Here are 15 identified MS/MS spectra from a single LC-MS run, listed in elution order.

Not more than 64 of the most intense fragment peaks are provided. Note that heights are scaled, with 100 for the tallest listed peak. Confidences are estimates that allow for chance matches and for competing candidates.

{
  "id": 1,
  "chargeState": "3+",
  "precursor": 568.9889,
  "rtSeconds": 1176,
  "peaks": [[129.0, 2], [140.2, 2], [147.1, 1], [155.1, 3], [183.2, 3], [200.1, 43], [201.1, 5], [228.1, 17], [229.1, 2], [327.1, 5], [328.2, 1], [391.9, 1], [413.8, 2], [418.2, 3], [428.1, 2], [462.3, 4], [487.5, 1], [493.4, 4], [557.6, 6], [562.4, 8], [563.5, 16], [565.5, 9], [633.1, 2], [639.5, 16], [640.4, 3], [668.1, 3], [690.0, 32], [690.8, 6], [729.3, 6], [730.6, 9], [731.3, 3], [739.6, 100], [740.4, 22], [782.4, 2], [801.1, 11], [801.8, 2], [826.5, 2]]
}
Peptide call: NIVTPRTPPPSQGKGR 0.90
Annotation: 200.1 a(2), 228.1 b(2), 327.1 b(3), 428.1 b(4), 462.3 y(9)²⁺, 493.4 y(14)³⁺, 639.5 y(12)²⁺, 690.0 y(13)²⁺, 729.3 y(7), 730.6 y(14)-H2O²⁺, 739.6 y(14)²⁺, 782.4 b(7), 826.5 y(8)

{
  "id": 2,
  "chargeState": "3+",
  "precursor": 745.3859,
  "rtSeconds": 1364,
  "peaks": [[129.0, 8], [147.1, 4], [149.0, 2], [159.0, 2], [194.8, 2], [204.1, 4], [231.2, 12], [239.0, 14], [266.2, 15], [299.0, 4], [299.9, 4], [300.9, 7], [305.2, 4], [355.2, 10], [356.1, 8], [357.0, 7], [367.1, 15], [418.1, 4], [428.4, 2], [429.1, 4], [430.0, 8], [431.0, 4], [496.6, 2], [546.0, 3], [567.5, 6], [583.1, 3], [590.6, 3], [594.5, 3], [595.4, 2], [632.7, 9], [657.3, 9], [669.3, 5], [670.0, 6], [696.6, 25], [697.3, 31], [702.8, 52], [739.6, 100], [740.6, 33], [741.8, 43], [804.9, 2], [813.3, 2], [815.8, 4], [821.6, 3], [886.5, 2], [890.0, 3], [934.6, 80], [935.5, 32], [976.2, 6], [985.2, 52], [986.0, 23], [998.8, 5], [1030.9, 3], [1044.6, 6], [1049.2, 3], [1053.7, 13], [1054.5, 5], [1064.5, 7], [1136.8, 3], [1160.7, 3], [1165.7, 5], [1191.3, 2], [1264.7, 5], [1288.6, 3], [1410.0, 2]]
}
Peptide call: KHTPEAGGSGQRQPAGAWASIK 0.90
Annotation: 129.0 y(1)-H2O, 147.1 y(1), 159.0 W immonium, 266.2 b(2), 367.1 b(3), 418.1 y(4), 696.6 b(21)³⁺ or y(21)-H2O³⁺, 702.8 y(21)³⁺, 739.6 precursor-H2O³⁺, 821.6 y(17)²⁺, 934.6 y(19)²⁺, 985.2 y(20)²⁺, 1053.7 y(21)²⁺

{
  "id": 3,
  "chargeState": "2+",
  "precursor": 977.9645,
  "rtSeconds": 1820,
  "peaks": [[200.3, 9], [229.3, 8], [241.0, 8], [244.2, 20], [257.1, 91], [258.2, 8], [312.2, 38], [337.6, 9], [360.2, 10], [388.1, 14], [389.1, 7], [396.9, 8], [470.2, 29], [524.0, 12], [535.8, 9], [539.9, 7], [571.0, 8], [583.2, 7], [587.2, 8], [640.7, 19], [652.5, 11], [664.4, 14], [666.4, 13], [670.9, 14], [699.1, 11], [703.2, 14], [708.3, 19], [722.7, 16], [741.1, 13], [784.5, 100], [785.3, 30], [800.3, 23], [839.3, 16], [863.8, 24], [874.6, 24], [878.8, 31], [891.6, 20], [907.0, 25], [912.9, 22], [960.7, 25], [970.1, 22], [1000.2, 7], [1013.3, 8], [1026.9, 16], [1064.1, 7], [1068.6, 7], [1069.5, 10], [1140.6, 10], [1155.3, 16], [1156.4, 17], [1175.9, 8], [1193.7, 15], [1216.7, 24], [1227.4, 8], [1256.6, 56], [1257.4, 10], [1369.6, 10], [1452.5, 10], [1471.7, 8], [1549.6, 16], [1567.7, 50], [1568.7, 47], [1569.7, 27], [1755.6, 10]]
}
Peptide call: AQGMPTLTSTSSEGHPEPK 0.99
Annotation: 229.3 a(3), 244.2 y(2), 257.1 b(3), 360.2 a(4), 388.1 b(4), 470.2 y(4), 664.4 y(6), 784.5 y(15)²⁺, 800.3 b(8), 878.8 y(17)²⁺, 1068.6 y(10), 1256.6 y(12), 1257.4 y(12) isotope, 1369.6 y(13), 1567.7 y(15), 1568.7 y(15) isotope

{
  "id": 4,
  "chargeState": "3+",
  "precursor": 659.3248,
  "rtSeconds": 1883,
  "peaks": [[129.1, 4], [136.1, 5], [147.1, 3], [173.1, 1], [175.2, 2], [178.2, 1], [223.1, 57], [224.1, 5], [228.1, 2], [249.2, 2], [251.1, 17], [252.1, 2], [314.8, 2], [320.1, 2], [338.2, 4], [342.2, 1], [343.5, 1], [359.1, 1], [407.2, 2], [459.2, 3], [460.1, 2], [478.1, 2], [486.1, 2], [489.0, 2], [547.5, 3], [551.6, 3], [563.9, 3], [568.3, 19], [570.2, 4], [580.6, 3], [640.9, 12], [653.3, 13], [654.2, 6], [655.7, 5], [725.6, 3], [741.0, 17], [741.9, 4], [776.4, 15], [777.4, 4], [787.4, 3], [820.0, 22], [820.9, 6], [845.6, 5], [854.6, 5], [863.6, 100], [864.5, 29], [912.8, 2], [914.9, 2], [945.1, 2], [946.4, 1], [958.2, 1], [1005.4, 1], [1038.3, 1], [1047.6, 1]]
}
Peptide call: SYSSASLASARDVTSSTSAK 0.90
Annotation: 129.1 y(1)-H2O, 136.1 Y immonium, 147.1 y(1), 223.1 a(2), 251.1 b(2), 320.1 b(3)-H2O, 338.2 b(3), 407.2 b(4)-H2O, 640.9 y(13)²⁺, 653.3 precursor-H2O³⁺, 741.0 y(15)²⁺, 776.4 y(16)²⁺, 820.0 y(17)²⁺, 863.6 y(18)²⁺

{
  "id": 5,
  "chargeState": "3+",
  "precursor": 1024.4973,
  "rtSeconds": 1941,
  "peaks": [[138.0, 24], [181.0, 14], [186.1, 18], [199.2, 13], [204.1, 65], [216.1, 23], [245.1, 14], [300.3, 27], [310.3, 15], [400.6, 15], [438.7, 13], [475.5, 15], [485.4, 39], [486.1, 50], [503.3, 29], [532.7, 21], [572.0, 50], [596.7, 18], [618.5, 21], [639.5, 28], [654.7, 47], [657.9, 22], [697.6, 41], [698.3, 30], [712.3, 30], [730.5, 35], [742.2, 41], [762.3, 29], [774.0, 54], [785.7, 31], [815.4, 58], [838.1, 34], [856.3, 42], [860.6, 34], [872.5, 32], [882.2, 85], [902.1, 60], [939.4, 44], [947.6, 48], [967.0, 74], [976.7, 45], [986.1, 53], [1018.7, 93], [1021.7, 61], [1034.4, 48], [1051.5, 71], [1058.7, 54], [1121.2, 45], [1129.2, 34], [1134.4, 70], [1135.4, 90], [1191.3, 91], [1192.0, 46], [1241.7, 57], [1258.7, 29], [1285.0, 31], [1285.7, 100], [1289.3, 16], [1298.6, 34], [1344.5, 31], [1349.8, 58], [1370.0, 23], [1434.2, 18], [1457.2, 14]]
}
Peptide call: SASQESTLSDDSTPPSSSPKIPGGPRQETK 0.90
Annotation: 503.3 b(5), 698.3 y(13)²⁺, 815.4 y(7), 872.5 y(8), 882.2 y(17)²⁺, 1018.7 precursor-H2O³⁺, 1129.2 b(23)²⁺, 1134.4 y(22)²⁺, 1191.3 y(23)²⁺, 1241.7 y(24)²⁺, 1285.0 y(25)²⁺, 1349.8 y(26)²⁺, 1457.2 y(28)²⁺

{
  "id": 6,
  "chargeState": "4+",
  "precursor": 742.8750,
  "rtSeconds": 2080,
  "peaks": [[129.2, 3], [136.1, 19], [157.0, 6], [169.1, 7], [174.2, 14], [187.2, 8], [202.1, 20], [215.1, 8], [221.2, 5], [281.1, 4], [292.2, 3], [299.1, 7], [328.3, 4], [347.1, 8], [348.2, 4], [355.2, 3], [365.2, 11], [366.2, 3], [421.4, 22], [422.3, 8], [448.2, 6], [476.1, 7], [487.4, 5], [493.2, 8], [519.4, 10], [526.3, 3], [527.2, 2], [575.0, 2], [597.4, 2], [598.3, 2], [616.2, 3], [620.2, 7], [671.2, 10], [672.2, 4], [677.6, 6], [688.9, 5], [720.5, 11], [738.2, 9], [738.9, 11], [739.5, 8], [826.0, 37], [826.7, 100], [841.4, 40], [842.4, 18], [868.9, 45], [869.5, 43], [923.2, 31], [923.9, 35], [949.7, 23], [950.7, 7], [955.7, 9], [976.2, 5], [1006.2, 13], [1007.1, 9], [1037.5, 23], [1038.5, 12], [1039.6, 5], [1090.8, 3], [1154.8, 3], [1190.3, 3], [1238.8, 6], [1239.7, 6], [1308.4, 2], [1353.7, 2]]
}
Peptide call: NSYGAPAEDIKQNQVSTQPVPQEPSRK 0.99
Annotation: 129.2 y(1)-H2O, 136.1 Y immonium, 174.2 a(2), 202.1 b(2), 347.1 b(3)-H2O, 365.2 b(3), 366.2 b(3) isotope, 421.4 y(7)²⁺, 476.1 b(5)-NH3, 487.4 y(4), 493.2 b(5), 519.4 y(9)²⁺, 616.2 y(5), 677.6 y(12)²⁺, 688.9 y(18)³⁺, 826.0 y(22)³⁺, 841.4 y(7), 842.4 y(7) isotope, 868.9 y(24)³⁺, 923.2 y(25)³⁺, 976.2 y(17)²⁺, 1006.2 b(19)-H2O²⁺, 1037.5 y(9), 1038.5 y(9) isotope, 1154.8 y(20)²⁺, 1190.3 y(21)²⁺, 1238.8 y(22)²⁺, 1353.7 y(12)

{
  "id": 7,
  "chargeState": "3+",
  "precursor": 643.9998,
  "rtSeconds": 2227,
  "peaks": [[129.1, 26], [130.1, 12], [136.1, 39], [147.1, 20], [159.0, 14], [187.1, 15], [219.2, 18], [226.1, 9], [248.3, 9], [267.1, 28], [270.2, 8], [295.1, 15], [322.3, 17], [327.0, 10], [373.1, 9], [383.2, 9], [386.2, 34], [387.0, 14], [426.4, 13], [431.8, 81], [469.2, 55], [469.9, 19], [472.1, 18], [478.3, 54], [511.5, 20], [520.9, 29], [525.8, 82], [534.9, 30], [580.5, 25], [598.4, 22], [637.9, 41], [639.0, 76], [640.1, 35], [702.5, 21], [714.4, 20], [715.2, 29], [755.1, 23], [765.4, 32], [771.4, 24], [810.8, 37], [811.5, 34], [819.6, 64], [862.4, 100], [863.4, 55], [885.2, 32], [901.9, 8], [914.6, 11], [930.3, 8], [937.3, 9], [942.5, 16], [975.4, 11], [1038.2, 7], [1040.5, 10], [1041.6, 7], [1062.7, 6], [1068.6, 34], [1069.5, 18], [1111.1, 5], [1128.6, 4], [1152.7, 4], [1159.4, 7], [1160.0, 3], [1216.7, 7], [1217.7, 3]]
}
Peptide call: RFSDHAGPSIPPAVSYTK 0.99
Annotation: 129.1 a(1) or y(1)-H2O, 136.1 Y immonium, 147.1 y(1), 248.3 y(2), 322.3 b(5)²⁺, 373.1 b(3)-H2O, 386.2 b(7)²⁺, 431.8 y(8)²⁺, 525.8 b(10)-H2O²⁺, 534.9 b(10)²⁺, 580.5 y(11)²⁺, 637.9 precursor-H2O³⁺, 714.4 b(6), 765.4 y(7), 771.4 b(7), 862.4 y(8), 863.4 y(8) isotope, 975.4 y(9), 1062.7 y(10), 1068.6 b(10), 1069.5 b(10) isotope, 1159.4 y(11), 1216.7 y(12), 1217.7 y(12) isotope

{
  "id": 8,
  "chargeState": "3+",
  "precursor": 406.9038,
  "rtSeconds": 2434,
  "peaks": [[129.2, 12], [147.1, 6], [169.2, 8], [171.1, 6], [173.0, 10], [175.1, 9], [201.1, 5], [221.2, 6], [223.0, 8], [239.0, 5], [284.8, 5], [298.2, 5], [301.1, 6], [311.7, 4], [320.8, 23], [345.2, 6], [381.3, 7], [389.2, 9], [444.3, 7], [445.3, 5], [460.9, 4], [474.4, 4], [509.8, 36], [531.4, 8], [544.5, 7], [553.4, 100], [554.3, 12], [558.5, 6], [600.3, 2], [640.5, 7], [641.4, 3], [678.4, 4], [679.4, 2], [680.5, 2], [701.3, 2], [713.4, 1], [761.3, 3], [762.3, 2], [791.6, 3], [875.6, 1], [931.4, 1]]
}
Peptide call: LSARIFGEVAR 0.99
Annotation: 173.0 a(2) or y(3)²⁺, 175.1 y(1), 201.1 b(2), 345.2 y(3), 509.8 y(9)²⁺, 531.4 y(5), 553.4 y(10)²⁺, 678.4 y(6), 679.4 y(6) isotope, 791.6 y(7)

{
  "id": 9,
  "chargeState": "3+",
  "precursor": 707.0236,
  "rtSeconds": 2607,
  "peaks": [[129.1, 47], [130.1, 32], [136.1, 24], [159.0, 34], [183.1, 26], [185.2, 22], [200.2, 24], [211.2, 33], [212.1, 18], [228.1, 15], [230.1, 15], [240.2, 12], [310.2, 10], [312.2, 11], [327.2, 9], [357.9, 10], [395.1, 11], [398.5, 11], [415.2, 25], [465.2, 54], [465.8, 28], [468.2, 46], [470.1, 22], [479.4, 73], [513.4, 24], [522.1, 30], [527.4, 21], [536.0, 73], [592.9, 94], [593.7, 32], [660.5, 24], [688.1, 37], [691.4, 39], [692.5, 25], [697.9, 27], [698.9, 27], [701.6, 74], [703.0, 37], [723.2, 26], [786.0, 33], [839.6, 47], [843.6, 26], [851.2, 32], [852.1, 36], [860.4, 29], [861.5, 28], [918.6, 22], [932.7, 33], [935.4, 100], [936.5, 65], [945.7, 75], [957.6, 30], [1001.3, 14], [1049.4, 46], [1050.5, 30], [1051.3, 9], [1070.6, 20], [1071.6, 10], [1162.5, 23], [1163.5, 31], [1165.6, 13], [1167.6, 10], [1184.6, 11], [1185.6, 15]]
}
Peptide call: TKENRQSIINPDWNFEK 0.90
Annotation: 129.1 y(1)-H2O, 159.0 W immonium, 230.1 b(2), 357.9 b(9)³⁺, 468.2 y(7)²⁺, 479.4 b(8)²⁺, 536.0 b(9)²⁺, 592.9 b(10)²⁺, 723.2 y(5), 935.4 y(7), 936.5 y(7) isotope, 945.7 y(15)²⁺, 957.6 b(8), 1049.4 y(8), 1050.5 y(8) isotope, 1070.6 b(9), 1071.6 b(9) isotope, 1162.5 y(9), 1184.6 b(10)

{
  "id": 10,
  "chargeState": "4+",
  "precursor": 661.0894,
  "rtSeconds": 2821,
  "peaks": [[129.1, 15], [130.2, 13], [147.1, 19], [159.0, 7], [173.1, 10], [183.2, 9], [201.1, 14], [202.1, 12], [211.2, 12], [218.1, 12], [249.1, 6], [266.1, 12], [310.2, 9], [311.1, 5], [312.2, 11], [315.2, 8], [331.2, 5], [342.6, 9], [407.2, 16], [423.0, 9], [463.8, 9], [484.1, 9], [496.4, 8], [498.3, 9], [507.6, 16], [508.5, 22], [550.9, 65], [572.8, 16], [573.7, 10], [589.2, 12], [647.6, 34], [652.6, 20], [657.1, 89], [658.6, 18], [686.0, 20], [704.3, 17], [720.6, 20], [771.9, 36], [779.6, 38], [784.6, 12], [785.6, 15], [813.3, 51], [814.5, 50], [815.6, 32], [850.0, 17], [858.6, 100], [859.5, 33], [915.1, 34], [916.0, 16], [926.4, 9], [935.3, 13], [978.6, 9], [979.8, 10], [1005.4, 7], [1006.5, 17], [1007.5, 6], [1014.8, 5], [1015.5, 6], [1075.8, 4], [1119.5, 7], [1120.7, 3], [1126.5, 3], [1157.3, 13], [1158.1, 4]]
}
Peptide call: HQAFEAELSANQSRIDALEKAGQK 0.99
Annotation: 129.1 y(1)-H2O, 147.1 y(1), 249.1 b(2)-NH3, 266.1 b(2), 315.2 y(3)-NH3, 342.6 b(6)²⁺, 407.2 b(7)²⁺, 423.0 y(8)²⁺, 463.8 b(8)²⁺, 484.1 b(4), 507.6 b(9)²⁺, 572.8 y(16)³⁺, 658.6 y(12)²⁺, 779.6 y(14)²⁺, 785.6 b(14)²⁺, 813.3 b(7), 858.6 y(16)²⁺, 915.1 y(17)²⁺, 926.4 b(8), 935.3 b(17)²⁺, 979.8 y(18)²⁺

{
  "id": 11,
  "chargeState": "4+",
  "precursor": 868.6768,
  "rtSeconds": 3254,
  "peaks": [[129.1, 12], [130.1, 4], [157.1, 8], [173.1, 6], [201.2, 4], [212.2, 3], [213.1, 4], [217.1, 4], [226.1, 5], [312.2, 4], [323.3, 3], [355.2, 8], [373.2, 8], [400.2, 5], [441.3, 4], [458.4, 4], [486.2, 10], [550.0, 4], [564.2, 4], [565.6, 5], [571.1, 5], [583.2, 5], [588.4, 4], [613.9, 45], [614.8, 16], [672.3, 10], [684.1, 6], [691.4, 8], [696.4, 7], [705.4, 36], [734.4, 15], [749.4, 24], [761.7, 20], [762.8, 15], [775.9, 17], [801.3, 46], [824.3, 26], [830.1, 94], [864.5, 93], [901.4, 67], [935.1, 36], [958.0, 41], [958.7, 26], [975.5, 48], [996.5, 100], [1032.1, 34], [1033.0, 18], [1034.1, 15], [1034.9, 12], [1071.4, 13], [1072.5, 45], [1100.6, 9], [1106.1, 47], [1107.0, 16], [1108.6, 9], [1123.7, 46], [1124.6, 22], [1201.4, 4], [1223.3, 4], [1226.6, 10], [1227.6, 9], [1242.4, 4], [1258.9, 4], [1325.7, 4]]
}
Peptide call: GVTDLDAVGKDGGSHIDSTVSPHPQEPMLTASPR 0.99
Annotation: 129.1 a(2), 157.1 b(2), 355.2 b(4)-H2O, 373.2 b(4), 458.4 a(5), 486.2 b(5), 583.2 b(6)-H2O, 613.9 y(11)²⁺, 672.3 b(7), 705.4 b(15)²⁺, 734.4 y(20)³⁺, 749.4 b(23)³⁺, 761.7 b(16)²⁺, 801.3 y(23)³⁺, 824.3 y(15)²⁺ or b(25)³⁺, 864.5 precursor-H2O⁴⁺, 901.4 y(26)³⁺, 958.0 y(28)³⁺, 975.5 y(18)²⁺, 996.5 y(29)³⁺, 1032.1 y(19)²⁺, 1071.4 b(11), 1072.5 y(31)³⁺, 1100.6 y(20)²⁺ or a(12), 1106.1 y(32)³⁺, 1123.7 b(23)²⁺, 1201.4 y(23)²⁺, 1226.6 y(11), 1227.6 y(11) isotope, 1258.9 y(24)²⁺

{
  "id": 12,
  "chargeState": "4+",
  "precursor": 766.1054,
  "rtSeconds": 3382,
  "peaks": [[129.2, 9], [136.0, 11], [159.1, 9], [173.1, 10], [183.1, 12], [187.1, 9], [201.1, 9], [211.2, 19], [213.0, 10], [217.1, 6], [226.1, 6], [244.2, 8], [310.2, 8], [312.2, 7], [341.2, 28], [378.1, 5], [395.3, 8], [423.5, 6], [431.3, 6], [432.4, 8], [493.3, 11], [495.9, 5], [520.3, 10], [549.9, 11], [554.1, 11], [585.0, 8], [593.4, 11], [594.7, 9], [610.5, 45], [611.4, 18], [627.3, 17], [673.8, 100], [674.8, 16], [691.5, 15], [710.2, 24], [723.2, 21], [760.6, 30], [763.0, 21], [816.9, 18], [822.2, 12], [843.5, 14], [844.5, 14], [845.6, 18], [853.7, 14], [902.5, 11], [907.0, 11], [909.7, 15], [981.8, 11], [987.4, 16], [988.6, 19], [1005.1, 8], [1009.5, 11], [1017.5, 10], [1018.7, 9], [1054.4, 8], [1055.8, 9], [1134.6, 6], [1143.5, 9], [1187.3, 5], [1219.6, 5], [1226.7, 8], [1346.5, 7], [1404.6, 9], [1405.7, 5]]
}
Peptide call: GSHRPDYTALSSGDMGGQTGVDFDPATPPK 0.90
Annotation: 129.2 y(1)-H2O, 136.0 Y immonium, 226.1 y(2)-H2O, 244.2 y(2), 341.2 y(3), 493.3 b(9)²⁺, 549.9 b(10)²⁺, 593.4 b(11)²⁺ or y(6)-NH3, 610.5 y(6), 611.4 y(6) isotope, 723.2 b(14)²⁺, 816.9 b(16)²⁺, 845.6 b(17)²⁺, 909.7 b(18)²⁺, 987.4 y(9), 988.6 b(20)²⁺, 1143.5 y(11)

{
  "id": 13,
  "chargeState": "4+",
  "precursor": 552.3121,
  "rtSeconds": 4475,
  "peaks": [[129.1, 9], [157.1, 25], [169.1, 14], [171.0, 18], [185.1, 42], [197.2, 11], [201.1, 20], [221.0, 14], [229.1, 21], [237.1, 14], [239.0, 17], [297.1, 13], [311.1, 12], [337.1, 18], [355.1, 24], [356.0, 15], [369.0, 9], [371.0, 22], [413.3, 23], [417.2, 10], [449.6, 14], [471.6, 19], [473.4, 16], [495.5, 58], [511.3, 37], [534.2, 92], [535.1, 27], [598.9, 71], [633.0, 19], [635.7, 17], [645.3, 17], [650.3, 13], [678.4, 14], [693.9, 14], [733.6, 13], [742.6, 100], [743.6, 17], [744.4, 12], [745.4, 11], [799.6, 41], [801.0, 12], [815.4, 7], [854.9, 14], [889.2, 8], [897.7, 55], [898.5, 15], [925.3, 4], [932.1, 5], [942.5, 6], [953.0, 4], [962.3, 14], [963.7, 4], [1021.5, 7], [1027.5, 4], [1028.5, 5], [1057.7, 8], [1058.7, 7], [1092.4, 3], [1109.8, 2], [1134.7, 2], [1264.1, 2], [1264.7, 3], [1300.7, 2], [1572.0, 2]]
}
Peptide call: IAVEPVNPSELPKMLDGLRK 0.99
Annotation: 129.1 y(1)-H2O, 157.1 a(2), 185.1 b(2), 237.1 y(4)²⁺, 413.3 b(4), 473.4 y(4), 495.5 y(13)³⁺, 598.9 y(16)³⁺, 650.3 y(11)²⁺, 693.9 y(12)²⁺, 733.6 y(13)-H2O²⁺, 742.6 y(13)²⁺, 799.6 y(14)²⁺, 801.0 b(15)-H2O²⁺, 815.4 y(7)-NH3, 897.7 y(16)²⁺, 942.5 y(8)-H2O, 962.3 y(17)²⁺, 1021.5 b(19)-H2O²⁺, 1057.7 y(9)

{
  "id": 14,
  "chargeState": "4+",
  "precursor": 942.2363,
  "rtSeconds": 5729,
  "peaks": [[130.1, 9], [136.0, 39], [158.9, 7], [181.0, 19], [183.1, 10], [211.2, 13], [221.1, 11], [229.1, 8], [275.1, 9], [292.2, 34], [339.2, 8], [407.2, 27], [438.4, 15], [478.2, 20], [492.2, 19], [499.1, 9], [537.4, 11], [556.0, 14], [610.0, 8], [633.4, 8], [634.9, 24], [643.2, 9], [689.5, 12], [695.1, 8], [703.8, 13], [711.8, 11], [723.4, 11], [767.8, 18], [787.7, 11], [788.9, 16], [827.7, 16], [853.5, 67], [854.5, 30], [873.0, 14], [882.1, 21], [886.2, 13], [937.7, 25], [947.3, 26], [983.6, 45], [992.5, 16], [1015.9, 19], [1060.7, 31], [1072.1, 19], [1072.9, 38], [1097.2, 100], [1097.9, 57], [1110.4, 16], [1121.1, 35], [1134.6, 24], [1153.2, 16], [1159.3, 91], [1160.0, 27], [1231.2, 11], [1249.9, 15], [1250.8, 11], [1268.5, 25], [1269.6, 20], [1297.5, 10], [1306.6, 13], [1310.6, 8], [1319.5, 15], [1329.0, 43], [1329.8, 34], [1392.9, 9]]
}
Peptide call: YQDAPGVEHIPVVQIDLSVPLKVPGMPM(ox)SDQYVK 0.90
Annotation: 130.1 y(1)-NH3, 136.0 Y immonium, 229.1 y(2)-NH3, 275.1 b(2)-NH3, 292.2 b(2), 407.2 b(3), 478.2 b(4), 492.2 y(8)²⁺, 537.4 y(4), 556.0 b(10)²⁺, 634.9 y(11)²⁺, 853.5 y(15)²⁺, 983.6 y(8), 1060.7 y(19)²⁺, 1097.2 y(30)³⁺, 1110.4 b(10), 1121.1 y(31)³⁺, 1159.3 y(32)³⁺, 1249.9 b(23)²⁺, 1268.5 y(11), 1269.6 y(11) isotope, 1306.6 b(12), 1329.0 y(24)²⁺

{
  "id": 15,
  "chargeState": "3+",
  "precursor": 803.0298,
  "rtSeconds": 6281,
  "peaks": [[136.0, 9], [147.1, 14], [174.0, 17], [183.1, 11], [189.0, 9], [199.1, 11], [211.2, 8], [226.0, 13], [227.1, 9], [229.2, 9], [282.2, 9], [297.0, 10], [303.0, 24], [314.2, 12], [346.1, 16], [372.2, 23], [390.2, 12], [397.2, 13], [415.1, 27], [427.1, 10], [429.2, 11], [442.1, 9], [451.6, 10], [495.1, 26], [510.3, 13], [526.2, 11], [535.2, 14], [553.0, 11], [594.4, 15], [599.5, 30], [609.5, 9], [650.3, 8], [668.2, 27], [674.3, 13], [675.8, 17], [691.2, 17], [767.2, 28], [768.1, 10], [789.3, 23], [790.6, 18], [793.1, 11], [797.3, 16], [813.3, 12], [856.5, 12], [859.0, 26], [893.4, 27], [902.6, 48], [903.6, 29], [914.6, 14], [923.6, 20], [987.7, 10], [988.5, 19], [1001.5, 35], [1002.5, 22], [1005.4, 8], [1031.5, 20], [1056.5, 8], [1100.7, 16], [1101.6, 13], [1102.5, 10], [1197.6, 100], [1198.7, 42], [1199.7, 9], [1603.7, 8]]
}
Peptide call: (ac)-SDTSEEIPNFEEMFASRFTK 0.90
Annotation: 147.1 y(1), 346.1 b(3), 415.1 b(4)-H2O, 691.2 b(6), 797.3 precursor-H2O³⁺, 856.5 y(7), 859.0 y(14)²⁺, 914.6 y(15)-H2O²⁺, 923.6 y(15)²⁺, 987.7 y(8) or y(16)²⁺, 1031.5 y(17)²⁺, 1603.7 y(13)

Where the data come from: Sample organism: Mus musculus. The study maps proteins that bind the glutamate receptor delta-1 (GluD1) at developing synapses, to explain how it organises inhibitory synapses. GluD1 was immunoprecipitated from synaptic membrane fractions of postnatal day 15 mouse brains in three independent replicates, each compared with a control pull-down using total rabbit IgG. Sample conditions: strain: Swiss; material: brain synaptic membrane fraction; time: postnatal day 15; extract: immunoprecipitation, on-bead tryptic digest. For digestion, trypsin was used. Data were collected with HCD fragmentation on Orbitrap Fusion Lumos. MS2 resolution: low (0.5 m/z tolerance).